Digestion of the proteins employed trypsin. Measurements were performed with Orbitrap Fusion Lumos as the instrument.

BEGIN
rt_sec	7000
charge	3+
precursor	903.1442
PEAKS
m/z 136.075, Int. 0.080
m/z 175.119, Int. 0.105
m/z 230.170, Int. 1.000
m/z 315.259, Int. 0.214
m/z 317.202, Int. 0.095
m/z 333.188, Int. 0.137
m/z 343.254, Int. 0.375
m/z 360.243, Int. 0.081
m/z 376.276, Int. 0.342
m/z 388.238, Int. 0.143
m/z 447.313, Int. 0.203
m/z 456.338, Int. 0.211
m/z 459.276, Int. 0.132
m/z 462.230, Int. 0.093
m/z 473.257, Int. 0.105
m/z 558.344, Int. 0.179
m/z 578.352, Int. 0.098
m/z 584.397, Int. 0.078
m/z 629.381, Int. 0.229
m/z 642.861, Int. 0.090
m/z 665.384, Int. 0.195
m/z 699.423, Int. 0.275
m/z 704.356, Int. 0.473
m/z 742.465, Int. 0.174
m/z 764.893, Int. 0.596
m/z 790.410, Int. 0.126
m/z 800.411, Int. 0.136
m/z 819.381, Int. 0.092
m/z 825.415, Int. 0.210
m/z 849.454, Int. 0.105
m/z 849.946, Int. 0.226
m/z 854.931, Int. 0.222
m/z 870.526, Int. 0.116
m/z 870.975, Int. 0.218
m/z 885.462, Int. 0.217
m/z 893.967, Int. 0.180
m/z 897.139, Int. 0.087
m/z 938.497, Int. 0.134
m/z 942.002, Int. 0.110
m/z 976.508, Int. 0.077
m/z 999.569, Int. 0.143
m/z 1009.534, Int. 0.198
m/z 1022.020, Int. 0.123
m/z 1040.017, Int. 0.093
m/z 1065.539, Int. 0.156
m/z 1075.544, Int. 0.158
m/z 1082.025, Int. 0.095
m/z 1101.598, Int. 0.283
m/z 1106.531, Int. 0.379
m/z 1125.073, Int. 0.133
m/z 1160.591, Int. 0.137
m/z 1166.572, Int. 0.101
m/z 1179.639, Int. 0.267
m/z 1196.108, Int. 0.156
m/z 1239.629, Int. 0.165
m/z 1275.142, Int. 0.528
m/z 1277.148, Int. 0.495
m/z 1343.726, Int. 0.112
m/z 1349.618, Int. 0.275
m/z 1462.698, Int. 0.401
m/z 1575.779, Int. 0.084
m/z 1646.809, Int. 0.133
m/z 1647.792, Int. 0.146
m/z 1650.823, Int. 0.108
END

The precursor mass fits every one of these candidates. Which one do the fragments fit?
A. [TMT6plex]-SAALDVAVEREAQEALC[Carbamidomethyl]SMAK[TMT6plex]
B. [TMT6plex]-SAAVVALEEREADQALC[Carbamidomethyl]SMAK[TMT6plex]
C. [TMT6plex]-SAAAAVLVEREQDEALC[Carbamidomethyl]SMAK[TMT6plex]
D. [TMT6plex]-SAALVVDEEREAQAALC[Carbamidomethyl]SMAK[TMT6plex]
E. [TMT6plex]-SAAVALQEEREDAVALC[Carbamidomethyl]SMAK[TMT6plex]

E fits best. b and y ions with a match: 19 for A, 21 for B, 19 for C, 19 for D and 32 for E.

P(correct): 99%
Identified fragments: y1 = 376.276; y2 = 447.313; y3 = 578.352; y4 = 665.384; y5 = 825.415; y6 = 938.497; y7 = 1009.534; y9 = 1179.639; y12²⁺ = 790.410; y13²⁺ = 854.931; y16²⁺ = 1040.017; y17²⁺ = 1075.544; y18²⁺ = 1125.073; y19²⁺ = 1160.591; y20²⁺ = 1196.108; b1 = 317.202; b2 = 388.238; b3 = 459.276; b4 = 558.344; b5 = 629.381; b6 = 742.465; b7 = 870.526; b8 = 999.569; b10²⁺ = 642.861; b12²⁺ = 764.893; b13²⁺ = 800.411; b14²⁺ = 849.946; b15²⁺ = 885.462; b16²⁺ = 942.002; b17²⁺ = 1022.020; b18²⁺ = 1065.539; b20²⁺ = 1166.572; a2 = 360.243; prec-H2O³⁺ = 897.139; intact tag = 230.170
Apparently also in the isolation window: [TMT6plex]-ILGADTSVDLEETGR (2+, m/z 902.98): y1 = 175.119; y3 = 333.188; b2 = 456.338; y4 = 462.230; b4 = 584.397; b5 = 699.423; y6 = 704.356; y7 = 819.381; b9 = 1101.598; y10 = 1106.531; b11 = 1343.726; y13 = 1349.618; y14 = 1462.698